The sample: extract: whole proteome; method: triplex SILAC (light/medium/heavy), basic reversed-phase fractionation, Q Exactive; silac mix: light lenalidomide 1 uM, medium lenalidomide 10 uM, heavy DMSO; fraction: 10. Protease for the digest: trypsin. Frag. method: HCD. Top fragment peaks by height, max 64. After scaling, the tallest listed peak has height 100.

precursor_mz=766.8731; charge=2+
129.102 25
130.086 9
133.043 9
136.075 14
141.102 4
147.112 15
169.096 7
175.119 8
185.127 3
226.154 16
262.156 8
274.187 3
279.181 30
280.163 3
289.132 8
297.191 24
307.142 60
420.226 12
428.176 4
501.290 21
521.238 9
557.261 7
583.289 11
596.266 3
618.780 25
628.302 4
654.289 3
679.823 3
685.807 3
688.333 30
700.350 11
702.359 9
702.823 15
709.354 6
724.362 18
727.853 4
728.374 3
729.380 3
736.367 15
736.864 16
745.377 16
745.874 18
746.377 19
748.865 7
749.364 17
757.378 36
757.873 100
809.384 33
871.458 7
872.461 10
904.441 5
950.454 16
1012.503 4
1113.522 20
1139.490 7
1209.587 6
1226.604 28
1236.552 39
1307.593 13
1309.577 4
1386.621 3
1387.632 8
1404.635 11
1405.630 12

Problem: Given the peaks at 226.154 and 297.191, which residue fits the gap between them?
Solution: Measured gap 71.037 versus residue mass 71.037: a match to alanine (A).

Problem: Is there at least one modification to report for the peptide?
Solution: Yes, the peptide bears carbamidomethylation on C12.

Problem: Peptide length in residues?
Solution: Length: 13 residues.

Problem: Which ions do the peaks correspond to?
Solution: 147.112 is y1 | 307.142 is y2 | 420.226 is y3 | 583.289 is y4 | 809.384 is y6 | 1139.490 is y9 | 1236.552 is y10 | 618.780 is y10++ | 1307.593 is y11 | 1404.635 is y12 | 702.823 is y12++ | 226.154 is b2 | 297.191 is b3 | 724.362 is b7 | 950.454 is b9 | 1113.522 is b10 | 557.261 is b10++ | 1226.604 is b11 | 1386.621 is b12 | 129.102 is y1-H2O | 130.086 is y1-NH3 | 289.132 is y2-H2O | 279.181 is b3-H2O | 280.163 is b3-NH3 | 1209.587 is b11-NH3 | 757.873 is precursor-H2O++ | 141.102 is int. PA-CO | 169.096 is int. PA | 428.176 is int. PSNE | 596.266 is int. PAPSNE | 133.043 is immonium C(cam) | 136.075 is immonium Y | 1405.630 is y12 isotope

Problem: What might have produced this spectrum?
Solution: KPAPSNEPEYLC(+57.02)K - high, 99%

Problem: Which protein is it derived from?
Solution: Chromodomain-helicase-DNA-binding protein 2 (CHD2, O14647), residues 404 to 416.

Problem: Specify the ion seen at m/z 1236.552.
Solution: That's y10 at m/z 1236.552, in other words the last 10 residues (PSNEPEYLCK), charge 1+.

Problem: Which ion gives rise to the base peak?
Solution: The ion observed at m/z 757.873 is precursor-H2O++. It represents the whole peptide after loss of water.